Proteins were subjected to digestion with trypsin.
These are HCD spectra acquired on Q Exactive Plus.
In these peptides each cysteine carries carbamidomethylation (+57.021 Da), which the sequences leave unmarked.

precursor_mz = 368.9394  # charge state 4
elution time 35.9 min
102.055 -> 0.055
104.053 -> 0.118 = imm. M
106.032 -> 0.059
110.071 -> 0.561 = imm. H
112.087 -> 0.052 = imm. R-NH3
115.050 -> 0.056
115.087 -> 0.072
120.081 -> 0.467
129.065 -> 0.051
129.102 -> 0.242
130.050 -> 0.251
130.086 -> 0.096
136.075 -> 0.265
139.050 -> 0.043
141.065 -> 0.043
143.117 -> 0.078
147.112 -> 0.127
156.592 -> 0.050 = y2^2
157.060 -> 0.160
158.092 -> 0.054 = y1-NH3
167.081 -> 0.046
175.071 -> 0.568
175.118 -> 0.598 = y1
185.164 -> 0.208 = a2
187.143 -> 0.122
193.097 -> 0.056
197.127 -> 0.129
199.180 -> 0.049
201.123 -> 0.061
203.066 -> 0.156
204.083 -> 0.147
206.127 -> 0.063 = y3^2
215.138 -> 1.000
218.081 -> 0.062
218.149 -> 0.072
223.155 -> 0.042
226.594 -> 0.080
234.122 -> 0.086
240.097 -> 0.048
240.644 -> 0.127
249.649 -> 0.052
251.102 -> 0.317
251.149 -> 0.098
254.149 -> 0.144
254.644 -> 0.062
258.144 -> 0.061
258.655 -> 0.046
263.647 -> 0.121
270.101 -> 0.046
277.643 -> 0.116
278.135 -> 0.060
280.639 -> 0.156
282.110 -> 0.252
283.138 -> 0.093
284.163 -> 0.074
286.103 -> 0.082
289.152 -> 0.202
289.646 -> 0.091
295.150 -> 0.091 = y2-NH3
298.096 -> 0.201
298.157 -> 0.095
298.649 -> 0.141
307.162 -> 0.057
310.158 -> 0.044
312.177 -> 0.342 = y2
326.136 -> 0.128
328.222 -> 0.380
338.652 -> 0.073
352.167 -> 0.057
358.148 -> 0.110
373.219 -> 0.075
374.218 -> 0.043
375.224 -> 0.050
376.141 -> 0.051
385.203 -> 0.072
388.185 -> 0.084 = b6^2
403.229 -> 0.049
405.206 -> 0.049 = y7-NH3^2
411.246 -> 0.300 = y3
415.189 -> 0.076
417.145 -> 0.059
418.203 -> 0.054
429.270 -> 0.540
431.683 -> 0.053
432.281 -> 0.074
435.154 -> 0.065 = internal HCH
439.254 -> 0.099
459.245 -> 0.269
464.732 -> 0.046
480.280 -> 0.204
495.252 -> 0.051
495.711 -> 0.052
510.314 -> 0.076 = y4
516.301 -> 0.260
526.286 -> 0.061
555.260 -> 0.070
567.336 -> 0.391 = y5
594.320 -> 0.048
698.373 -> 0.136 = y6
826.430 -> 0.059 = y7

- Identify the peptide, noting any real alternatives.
  1. VLHCHQMGVVHR (confident)

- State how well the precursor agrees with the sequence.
  The error is -0.3 ppm, given a calculated m/z of 368.9395.

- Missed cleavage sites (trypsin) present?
  Count: 0.

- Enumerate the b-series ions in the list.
  b6.